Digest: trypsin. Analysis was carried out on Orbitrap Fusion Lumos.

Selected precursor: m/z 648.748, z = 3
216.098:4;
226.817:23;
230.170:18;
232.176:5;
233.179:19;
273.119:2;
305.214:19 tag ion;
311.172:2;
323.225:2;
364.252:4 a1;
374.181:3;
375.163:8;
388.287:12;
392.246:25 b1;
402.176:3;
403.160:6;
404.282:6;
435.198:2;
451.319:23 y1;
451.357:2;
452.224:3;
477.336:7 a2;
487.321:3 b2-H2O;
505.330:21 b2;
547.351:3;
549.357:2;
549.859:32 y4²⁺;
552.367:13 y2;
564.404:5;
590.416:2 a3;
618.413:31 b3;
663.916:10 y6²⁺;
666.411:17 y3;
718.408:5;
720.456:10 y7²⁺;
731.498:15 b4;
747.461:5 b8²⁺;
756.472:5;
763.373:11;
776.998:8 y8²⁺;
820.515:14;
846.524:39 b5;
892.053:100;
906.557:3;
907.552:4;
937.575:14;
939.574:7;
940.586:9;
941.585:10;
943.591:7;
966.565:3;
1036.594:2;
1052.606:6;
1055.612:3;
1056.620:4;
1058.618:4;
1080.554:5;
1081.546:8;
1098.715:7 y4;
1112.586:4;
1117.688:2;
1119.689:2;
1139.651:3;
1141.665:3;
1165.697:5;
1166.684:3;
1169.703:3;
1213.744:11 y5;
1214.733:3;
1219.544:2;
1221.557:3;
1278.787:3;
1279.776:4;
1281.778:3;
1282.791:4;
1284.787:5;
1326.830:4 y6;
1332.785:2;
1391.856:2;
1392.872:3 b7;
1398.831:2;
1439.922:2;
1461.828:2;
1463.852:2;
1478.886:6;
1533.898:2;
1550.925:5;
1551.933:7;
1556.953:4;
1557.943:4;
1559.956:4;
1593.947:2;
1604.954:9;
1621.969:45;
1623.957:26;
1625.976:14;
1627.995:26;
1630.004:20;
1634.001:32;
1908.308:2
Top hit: [TMTpro]-SILIDK[TMTpro]NTK[TMTpro]
Match probability: 99%
Modified residues: a TMTpro tag on the N-terminus, a TMTpro tag on K6 and a TMTpro tag on K9; Molecular formula: C69[13C]21H157N15[15N]6O24; Calculated monoisotopic mass: 1943.2237 Da; Cleavages seen: 8 of 8; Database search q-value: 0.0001